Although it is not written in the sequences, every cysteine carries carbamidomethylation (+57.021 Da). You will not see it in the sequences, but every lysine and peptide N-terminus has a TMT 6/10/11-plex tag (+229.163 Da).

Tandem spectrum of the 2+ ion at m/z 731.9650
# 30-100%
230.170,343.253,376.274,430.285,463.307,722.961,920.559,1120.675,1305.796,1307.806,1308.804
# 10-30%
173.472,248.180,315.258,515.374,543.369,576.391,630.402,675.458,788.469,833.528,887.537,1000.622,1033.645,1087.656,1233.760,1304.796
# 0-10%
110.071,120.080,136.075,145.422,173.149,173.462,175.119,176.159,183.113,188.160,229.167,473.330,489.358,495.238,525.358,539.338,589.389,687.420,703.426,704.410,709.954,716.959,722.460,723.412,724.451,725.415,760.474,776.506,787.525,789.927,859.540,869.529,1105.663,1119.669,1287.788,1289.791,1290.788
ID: LSISGTVLSK
Estimated probability: 99%
Modifications: only the fixed ones | Formula: C60[13C]8H121N13[15N]2O19 | From protein: glutamine--tRNA ligase (CTHT_0030930, G0S470) | Organism: Chaetomium thermophilum | Observed mass: 1461.915 Da
Fragment assignments:
230.170 cleaved tag
315.258 a1
343.253 b1
376.274 y1
430.285 b2
463.307 y2
515.374 a3
525.358 b3-18
543.369 b3
576.391 y3
630.402 b4
675.458 y4
687.420 b5
722.961 precursor-18^2
760.474 a6
776.506 y5
788.469 b6
833.528 y6
859.540 a7
869.529 b7-18
887.537 b7
920.559 y7
1000.622 b8
1033.645 y8
1087.656 b9
1120.675 y9

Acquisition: The analysed material came from Thermochaetoides thermophila. Recorded for this sample: strain: CGMCC 3.17990; material: mycelium; medium: CCM medium; time: 3 days growth; temperature: 30, 50 and 55 °C mixed in one TMT set; fraction: 11. Protease for the digest: trypsin. Acquired on Q Exactive Plus with HCD.